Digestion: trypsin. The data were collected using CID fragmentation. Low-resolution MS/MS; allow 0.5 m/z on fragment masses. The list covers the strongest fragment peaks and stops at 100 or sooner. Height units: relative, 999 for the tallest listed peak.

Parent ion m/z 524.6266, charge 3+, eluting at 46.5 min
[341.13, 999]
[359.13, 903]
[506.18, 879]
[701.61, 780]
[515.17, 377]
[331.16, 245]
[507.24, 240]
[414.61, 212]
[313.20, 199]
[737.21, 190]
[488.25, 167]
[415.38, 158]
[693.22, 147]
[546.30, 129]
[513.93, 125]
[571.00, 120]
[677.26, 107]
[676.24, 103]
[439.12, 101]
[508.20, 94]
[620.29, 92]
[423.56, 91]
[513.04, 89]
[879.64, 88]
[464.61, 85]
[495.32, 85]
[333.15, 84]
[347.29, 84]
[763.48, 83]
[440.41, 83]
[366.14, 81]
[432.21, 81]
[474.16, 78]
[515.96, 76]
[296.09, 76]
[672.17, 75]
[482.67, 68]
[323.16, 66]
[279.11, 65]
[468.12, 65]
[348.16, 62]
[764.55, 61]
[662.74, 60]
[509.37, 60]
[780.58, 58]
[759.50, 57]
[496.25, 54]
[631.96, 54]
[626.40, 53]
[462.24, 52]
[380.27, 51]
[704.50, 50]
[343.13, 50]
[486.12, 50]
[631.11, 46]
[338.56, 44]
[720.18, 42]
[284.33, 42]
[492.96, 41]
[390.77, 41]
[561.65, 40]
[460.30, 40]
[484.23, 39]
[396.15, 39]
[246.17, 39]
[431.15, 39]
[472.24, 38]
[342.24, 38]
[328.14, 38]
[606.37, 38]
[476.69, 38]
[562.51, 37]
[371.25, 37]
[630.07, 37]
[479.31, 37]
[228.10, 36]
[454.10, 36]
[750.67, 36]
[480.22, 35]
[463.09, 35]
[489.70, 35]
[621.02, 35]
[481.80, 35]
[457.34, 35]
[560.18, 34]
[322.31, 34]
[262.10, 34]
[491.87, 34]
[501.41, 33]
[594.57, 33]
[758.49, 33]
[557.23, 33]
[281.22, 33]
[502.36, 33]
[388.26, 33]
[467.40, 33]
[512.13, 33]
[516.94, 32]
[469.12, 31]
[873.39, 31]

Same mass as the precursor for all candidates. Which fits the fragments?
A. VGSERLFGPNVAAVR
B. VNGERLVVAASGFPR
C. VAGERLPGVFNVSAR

C, sequence VAGERLPGVFNVSAR.

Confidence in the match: very high
Labelled peaks: 246.17 = y2+ | 333.15 = y3+ | 347.29 = y6++ | 432.21 = y4+ | 440.41 = b9++ | 513.04 = b5+ | 513.93 = b10++ | 546.30 = y5+ | 571.00 = b11++ | 620.29 = b12++ | 626.40 = b6+ | 676.24 = y6-NH3+ | 693.22 = y6+ | 701.61 = y13++ | 737.21 = y14++ | 879.64 = b9+